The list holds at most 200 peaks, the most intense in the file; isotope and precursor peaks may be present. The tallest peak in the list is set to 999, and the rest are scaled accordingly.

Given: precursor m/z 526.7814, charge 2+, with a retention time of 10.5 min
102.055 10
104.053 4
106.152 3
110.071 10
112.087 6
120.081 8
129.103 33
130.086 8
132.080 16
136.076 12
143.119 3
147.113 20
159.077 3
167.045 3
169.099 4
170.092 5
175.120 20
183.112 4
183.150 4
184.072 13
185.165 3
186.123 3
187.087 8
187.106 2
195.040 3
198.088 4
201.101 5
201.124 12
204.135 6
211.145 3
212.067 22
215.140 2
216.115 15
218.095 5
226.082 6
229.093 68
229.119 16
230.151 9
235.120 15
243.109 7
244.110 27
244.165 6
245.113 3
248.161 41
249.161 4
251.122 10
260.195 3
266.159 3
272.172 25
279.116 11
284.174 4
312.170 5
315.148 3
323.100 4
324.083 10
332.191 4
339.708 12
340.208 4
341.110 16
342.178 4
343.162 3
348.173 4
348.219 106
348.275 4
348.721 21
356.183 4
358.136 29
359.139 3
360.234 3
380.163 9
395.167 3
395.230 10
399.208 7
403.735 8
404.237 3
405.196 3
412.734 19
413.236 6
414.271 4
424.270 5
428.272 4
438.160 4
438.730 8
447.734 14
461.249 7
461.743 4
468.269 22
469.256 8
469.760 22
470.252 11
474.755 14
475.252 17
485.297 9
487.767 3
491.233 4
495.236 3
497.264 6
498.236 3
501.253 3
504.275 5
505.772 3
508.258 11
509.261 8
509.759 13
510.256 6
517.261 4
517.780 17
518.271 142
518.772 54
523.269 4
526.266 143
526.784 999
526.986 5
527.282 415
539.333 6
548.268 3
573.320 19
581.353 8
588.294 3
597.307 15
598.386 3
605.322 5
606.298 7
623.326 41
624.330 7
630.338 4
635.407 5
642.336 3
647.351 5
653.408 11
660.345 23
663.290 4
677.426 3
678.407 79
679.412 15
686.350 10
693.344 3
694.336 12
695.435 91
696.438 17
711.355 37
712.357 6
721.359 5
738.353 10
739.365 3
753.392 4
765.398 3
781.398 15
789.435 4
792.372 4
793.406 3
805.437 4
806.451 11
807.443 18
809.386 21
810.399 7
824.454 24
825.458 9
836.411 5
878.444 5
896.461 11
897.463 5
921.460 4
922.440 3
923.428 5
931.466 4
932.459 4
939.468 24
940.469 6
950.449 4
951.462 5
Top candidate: IDINAGHGAGK (confidence 99%)
Elemental formula: C44H73N15O15; Precursor mass error: +6.8 ppm; Matched intensity: 14%; Source protein: prolyl oligopeptidase (Celly_1179, F0RG41); Protein positions: 669-679; Species: Cellulophaga lytica
Fragment annotation: 110.071 imm(H), 129.103 y(1)-H2O, 130.086 y(1)-NH3, 147.113 y(1), 186.123 y(2)-H2O, 187.106 y(2)-NH3, 201.124 a(2), 204.135 y(2), 229.119 b(2), 243.109 int NAG, 332.191 y(4), 343.162 int DIN, 356.183 y(8)++, 469.256 y(5), 517.780 parent-H2O++, 518.271 parent-NH3++, 518.772 parent-NH3++ isotope, 597.307 y(7), 694.336 y(8)-NH3, 711.355 y(8), 712.357 y(8) isotope, 721.359 b(7), 824.454 y(9), 825.458 y(9) isotope, 921.460 y(10)-H2O, 922.440 y(10)-NH3, 939.468 y(10), 940.469 y(10) isotope
Probably co-isolated: GWADPQNHK (2+, m/z 526.75): 244.110 b(2), 284.174 y(2), 315.148 b(3), 623.326 y(5), 738.353 y(6), 809.386 y(7)

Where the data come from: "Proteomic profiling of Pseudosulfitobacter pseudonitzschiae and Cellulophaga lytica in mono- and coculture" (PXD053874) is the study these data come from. The study's record names Cellulophaga lytica and Pseudosulfitobacter pseudonitzschiae. Sample details: material: cells from agar colonies; medium: RMAR agar (1.2% agar). Digested with trypsin. The spectra come from Orbitrap Exploris 480, and fragmentation was by HCD.